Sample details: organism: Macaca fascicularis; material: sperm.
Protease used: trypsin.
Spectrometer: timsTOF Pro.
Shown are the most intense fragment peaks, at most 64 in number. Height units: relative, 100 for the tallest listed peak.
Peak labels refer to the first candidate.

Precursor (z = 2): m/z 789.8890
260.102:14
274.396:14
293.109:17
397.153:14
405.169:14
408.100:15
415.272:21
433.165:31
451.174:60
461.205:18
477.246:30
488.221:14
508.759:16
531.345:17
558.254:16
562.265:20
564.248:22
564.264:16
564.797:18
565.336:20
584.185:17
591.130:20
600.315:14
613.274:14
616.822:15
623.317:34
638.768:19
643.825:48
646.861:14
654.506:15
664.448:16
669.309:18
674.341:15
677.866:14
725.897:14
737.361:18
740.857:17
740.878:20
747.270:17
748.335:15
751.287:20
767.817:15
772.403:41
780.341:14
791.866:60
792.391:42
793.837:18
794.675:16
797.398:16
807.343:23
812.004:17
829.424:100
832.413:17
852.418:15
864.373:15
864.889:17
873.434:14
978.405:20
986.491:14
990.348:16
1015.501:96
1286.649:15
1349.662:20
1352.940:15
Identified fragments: y4 (562.265), y6 +PL (772.403), y7 +G (829.424), y8 +W (1015.501), y9^2 +I (564.797), y10^2 +A (600.315), y11 +S (1286.649), y11^2 (643.825), b2 +YE (293.109), b4 +SA (451.174), b5 +I (564.264), b4-H2O (433.165)
Proposed sequence: YESAIWGPLHYSR [90%]
Mods: none
Molecular formula: C74H103N19O20
Error: +0.5 ppm
Intensity explained: 33%
Backbone bonds with an ion: 7 of 12
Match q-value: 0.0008
Precursor neutral mass: 1577.763 Da